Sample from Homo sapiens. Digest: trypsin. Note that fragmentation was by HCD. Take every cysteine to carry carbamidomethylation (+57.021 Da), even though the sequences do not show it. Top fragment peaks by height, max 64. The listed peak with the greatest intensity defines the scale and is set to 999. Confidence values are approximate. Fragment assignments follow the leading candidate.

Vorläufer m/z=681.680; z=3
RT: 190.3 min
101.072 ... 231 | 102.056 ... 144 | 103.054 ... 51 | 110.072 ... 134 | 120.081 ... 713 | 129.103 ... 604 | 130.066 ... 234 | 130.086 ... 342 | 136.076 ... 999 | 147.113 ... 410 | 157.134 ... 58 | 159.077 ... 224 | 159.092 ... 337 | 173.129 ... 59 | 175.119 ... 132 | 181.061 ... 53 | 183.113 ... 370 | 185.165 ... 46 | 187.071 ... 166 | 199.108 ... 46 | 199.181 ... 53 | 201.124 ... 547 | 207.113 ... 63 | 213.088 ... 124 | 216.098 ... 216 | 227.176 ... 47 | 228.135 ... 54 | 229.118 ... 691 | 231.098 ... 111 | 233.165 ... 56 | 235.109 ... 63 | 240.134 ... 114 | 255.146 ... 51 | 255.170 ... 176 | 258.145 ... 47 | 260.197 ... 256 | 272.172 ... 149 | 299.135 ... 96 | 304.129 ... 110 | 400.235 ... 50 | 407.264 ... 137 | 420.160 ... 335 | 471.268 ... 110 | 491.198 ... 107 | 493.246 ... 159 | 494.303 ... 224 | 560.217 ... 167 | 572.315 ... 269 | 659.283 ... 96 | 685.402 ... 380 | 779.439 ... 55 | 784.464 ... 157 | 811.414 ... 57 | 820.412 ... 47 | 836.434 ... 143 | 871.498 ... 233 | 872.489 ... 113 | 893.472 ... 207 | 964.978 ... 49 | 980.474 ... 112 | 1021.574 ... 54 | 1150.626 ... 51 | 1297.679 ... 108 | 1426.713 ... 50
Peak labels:
120.08,imm(F)
229.12,b2
129.10,y1-H2O
201.12,a2
147.11,y1
130.09,y1-NH3
159.09,imm(W)
260.20,y2
101.07,imm(Q)
494.30,y4
893.47,y7
102.06,imm(E)
407.26,y3
1297.68,y10
779.44,y6
1021.57,y8
1150.63,y9
1426.71,y11
964.98,y16++
Proposed peptide: IDASQTEFEKNVWSFLK as its M+1 isotope
Match confidence: fairly confident, 90%
Mods: none
Intensity explained: 44%
Bond coverage: 12 of 16
Species: Homo sapiens
Measured neutral mass: 2042.018 Da (M+1 peak)